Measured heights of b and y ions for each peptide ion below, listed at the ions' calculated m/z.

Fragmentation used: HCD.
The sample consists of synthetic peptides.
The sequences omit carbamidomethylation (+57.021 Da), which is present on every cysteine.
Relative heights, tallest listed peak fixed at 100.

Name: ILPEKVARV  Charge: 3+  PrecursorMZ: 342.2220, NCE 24
#1 227.175;7 = b2
#2 286.698;2 = y5++
#3 345.224;5 = y3
#4 351.219;2 = y6++
#5 399.745;100 = y7++
#6 444.293;10 = y4
#7 456.287;14 = y8++
#8 572.388;20 = y5
#9 701.430;12 = y6

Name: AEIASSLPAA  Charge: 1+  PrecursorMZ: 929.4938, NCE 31
#1 161.092;3 = y2
#2 201.087;45 = b2
#3 258.145;100 = y3
#4 314.171;86 = b3
#5 371.229;21 = y4
#6 385.208;77 = b4
#7 472.240;10 = b5
#8 559.272;23 = b6
#9 672.356;6 = b7

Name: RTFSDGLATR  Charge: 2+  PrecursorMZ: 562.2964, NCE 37
#1 175.119;61 = y1
#2 258.156;3 = b2
#3 276.167;5 = y2
#4 332.656;1 = b6++
#5 347.204;5 = y3
#6 405.224;2 = b3
#7 460.288;3 = y4
#8 475.241;4 = b9++
#9 492.257;5 = b4
#10 517.309;100 = y5
#11 607.283;66 = b5
#12 632.336;9 = y6
#13 664.305;37 = b6
#14 719.368;18 = y7
#15 777.389;32 = b7
#16 848.426;27 = b8
#17 866.437;31 = y8
#18 949.474;15 = b9
#19 967.484;42 = y9

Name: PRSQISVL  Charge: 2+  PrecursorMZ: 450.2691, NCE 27
#1 132.102;57 = y1
#2 231.170;27 = y2
#3 235.130;4 = b4++
#4 254.161;3 = b2
#5 291.672;10 = b5++
#6 318.202;2 = y3
#7 335.188;44 = b6++
#8 341.193;2 = b3
#9 384.722;7 = b7++
#10 469.252;25 = b4
#11 582.336;39 = b5
#12 669.368;100 = b6
#13 768.436;86 = b7

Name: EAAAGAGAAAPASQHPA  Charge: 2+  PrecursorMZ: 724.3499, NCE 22
#1 187.108;6 = y2
#2 201.087;6 = b2
#3 272.124;14 = b3
#4 343.161;12 = b4
#5 400.183;13 = b5
#6 471.220;27 = b6
#7 528.241;8 = b7
#8 553.273;4 = y13++
#9 588.791;12 = y14++
#10 599.278;25 = b8
#11 624.310;10 = y15++
#12 670.315;29 = b9
#13 707.347;100 = y7
#14 741.353;42 = b10
#15 778.384;47 = y8
#16 849.421;51 = y9
#17 920.458;16 = y10
#18 977.480;51 = y11
#19 1048.517;12 = y12
#20 1105.538;30 = y13
#21 1176.576;5 = y14

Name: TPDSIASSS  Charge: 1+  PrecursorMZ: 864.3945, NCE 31
#1 199.108;16 = b2
#2 314.135;33 = b3
#3 401.167;100 = b4
#4 514.251;54 = b5
#5 585.288;48 = b6

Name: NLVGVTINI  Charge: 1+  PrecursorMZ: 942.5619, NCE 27
#1 228.134;43 = b2
#2 246.145;18 = y2
#3 327.203;59 = b3
#4 384.224;100 = b4
#5 460.277;12 = y4
#6 483.293;54 = b5
#7 584.340;42 = b6
#8 697.424;22 = b7